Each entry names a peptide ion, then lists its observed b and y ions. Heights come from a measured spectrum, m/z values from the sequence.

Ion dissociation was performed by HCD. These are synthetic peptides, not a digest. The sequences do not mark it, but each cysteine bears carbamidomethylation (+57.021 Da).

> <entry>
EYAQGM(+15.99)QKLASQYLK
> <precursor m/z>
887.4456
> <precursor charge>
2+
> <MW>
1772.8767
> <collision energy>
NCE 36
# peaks
m/z: 147.113 Int.: 94 <y(1)>
m/z: 260.197 Int.: 80 <y(2)>
m/z: 293.113 Int.: 81 <b(2)>
m/z: 364.150 Int.: 28 <b(3)>
m/z: 423.260 Int.: 59 <y(3)>
m/z: 549.230 Int.: 6 <b(5)>
m/z: 551.319 Int.: 18 <y(4)>
m/z: 638.351 Int.: 62 <y(5)>
m/z: 709.388 Int.: 100 <y(6)>
m/z: 741.393 Int.: 8 <y(13)^2>
m/z: 822.472 Int.: 68 <y(7)>
m/z: 950.567 Int.: 33 <y(8)>
m/z: 1078.625 Int.: 18 <y(9)>
m/z: 1282.682 Int.: 12 <y(11)>
$$$$

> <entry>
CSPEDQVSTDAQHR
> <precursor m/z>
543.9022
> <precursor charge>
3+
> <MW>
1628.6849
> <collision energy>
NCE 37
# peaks
m/z: 175.119 Int.: 28 <y(1)>
m/z: 248.070 Int.: 19 <b(2)>
m/z: 256.140 Int.: 4 <y(4)^2>
m/z: 312.178 Int.: 13 <y(2)>
m/z: 313.654 Int.: 2 <y(5)^2>
m/z: 345.123 Int.: 1 <b(3)>
m/z: 364.178 Int.: 8 <y(6)^2>
m/z: 407.694 Int.: 5 <y(7)^2>
m/z: 440.236 Int.: 11 <y(3)>
m/z: 457.228 Int.: 1 <y(8)^2>
m/z: 474.165 Int.: 7 <b(4)>
m/z: 511.274 Int.: 51 <y(4)>
m/z: 521.257 Int.: 2 <y(9)^2>
m/z: 589.192 Int.: 6 <b(5)>
m/z: 626.300 Int.: 29 <y(5)>
m/z: 643.292 Int.: 2 <y(11)^2>
m/z: 691.818 Int.: 10 <y(12)^2>
m/z: 717.251 Int.: 8 <b(6)>
m/z: 727.348 Int.: 35 <y(6)>
m/z: 814.380 Int.: 100 <y(7)>
m/z: 913.449 Int.: 23 <y(8)>
m/z: 1041.507 Int.: 7 <y(9)>
m/z: 1156.534 Int.: 10 <y(10)>
m/z: 1285.577 Int.: 2 <y(11)>
$$$$

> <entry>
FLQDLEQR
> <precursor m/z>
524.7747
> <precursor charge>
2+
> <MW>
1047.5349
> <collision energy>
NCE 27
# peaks
m/z: 175.119 Int.: 9 <y(1)>
m/z: 261.160 Int.: 41 <b(2)>
m/z: 273.156 Int.: 2 <y(4)^2>
m/z: 303.178 Int.: 23 <y(2)>
m/z: 389.218 Int.: 8 <b(3)>
m/z: 394.698 Int.: 21 <y(6)^2>
m/z: 432.220 Int.: 21 <y(3)>
m/z: 451.241 Int.: 12 <y(7)^2>
m/z: 504.245 Int.: 5 <b(4)>
m/z: 545.304 Int.: 23 <y(4)>
m/z: 660.331 Int.: 55 <y(5)>
m/z: 788.390 Int.: 100 <y(6)>
m/z: 901.474 Int.: 9 <y(7)>
$$$$

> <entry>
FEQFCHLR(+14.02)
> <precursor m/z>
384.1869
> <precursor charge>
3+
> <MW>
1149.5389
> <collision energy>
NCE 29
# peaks
m/z: 189.135 Int.: 67 <y(1)>
m/z: 220.142 Int.: 24 <y(3)^2>
m/z: 277.118 Int.: 14 <b(2)>
m/z: 300.158 Int.: 34 <y(4)^2>
m/z: 302.219 Int.: 70 <y(2)>
m/z: 373.692 Int.: 28 <y(5)^2>
m/z: 405.177 Int.: 6 <b(3)>
m/z: 437.721 Int.: 6 <y(6)^2>
m/z: 439.278 Int.: 100 <y(3)>
m/z: 502.243 Int.: 8 <y(7)^2>
m/z: 599.308 Int.: 96 <y(4)>
m/z: 746.377 Int.: 77 <y(5)>
$$$$

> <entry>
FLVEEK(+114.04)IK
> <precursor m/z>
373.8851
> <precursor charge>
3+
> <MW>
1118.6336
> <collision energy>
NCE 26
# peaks
m/z: 147.113 Int.: 29 <y(1)>
m/z: 260.197 Int.: 36 <y(2)>
m/z: 261.160 Int.: 68 <b(2)>
m/z: 360.228 Int.: 11 <b(3)>
m/z: 430.248 Int.: 12 <y(6)^2>
m/z: 486.790 Int.: 2 <y(7)^2>
m/z: 489.271 Int.: 5 <b(4)>
m/z: 502.335 Int.: 27 <y(3)>
m/z: 618.313 Int.: 2 <b(5)>
m/z: 631.377 Int.: 60 <y(4)>
m/z: 760.420 Int.: 100 <y(5)>
m/z: 859.488 Int.: 16 <y(6)>
$$$$

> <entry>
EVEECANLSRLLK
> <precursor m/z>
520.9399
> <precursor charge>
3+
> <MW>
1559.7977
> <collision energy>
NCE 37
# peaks
m/z: 147.113 Int.: 100 <y(1)>
m/z: 187.144 Int.: 17 <y(3)^2>
m/z: 229.118 Int.: 25 <b(2)>
m/z: 260.197 Int.: 50 <y(2)>
m/z: 308.711 Int.: 6 <y(5)^2>
m/z: 365.253 Int.: 8 <y(6)^2>
m/z: 373.281 Int.: 6 <y(3)>
m/z: 422.274 Int.: 27 <y(7)^2>
m/z: 457.793 Int.: 34 <y(8)^2>
m/z: 529.382 Int.: 19 <y(4)>
m/z: 537.808 Int.: 53 <y(9)^2>
m/z: 602.329 Int.: 17 <y(10)^2>
m/z: 616.414 Int.: 73 <y(5)>
m/z: 666.851 Int.: 27 <y(11)^2>
m/z: 716.385 Int.: 6 <y(12)^2>
m/z: 729.498 Int.: 53 <y(6)>
m/z: 843.541 Int.: 66 <y(7)>
m/z: 914.578 Int.: 41 <y(8)>
m/z: 1074.609 Int.: 23 <y(9)>
$$$$